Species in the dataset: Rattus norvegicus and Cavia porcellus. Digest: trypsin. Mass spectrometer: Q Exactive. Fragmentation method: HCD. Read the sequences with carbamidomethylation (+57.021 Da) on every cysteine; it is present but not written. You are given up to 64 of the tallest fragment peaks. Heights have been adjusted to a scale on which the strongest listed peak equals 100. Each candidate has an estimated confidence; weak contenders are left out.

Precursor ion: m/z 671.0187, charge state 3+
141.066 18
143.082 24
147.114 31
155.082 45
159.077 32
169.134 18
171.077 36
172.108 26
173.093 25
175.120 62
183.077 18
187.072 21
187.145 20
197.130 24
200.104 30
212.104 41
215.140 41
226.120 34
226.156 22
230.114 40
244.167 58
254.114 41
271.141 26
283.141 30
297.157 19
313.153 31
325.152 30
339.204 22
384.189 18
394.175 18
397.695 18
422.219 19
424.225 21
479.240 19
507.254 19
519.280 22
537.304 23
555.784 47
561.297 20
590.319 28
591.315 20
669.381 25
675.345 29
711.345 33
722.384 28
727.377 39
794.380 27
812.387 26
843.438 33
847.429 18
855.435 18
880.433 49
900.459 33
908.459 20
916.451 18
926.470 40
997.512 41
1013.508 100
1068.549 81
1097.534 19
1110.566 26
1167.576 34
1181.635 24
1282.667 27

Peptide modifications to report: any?
No modification to report.

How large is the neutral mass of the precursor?
First m/z − 1.00728, then × 3: 2010.034 Da.

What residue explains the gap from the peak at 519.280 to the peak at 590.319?
A gap of 71.039 fits alanine (A), residue mass 71.037.

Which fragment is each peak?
[(147.114, "y1"), (172.108, "a2"), (183.077, "b2-NH3"), (200.104, "b2"), (212.104, "internal AAS-H2O"), (226.156, "y2-H2O"), (230.114, "internal AAS"), (244.167, "y2"), (254.114, "b3-NH3"), (271.141, "b3"), (325.152, "b4-NH3"), (519.280, "y5"), (590.319, "y6"), (591.315, "y12^2"), (711.345, "b8-H2O"), (727.377, "y7"), (812.387, "b9-H2O"), (855.435, "y8"), (908.459, "y9-H2O"), (926.470, "y9"), (997.512, "y10"), (1068.549, "y11"), (1181.635, "y12")]

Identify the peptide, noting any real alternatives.
QAAASATQTIAAAQHASSTPK
How sure: confident, 99%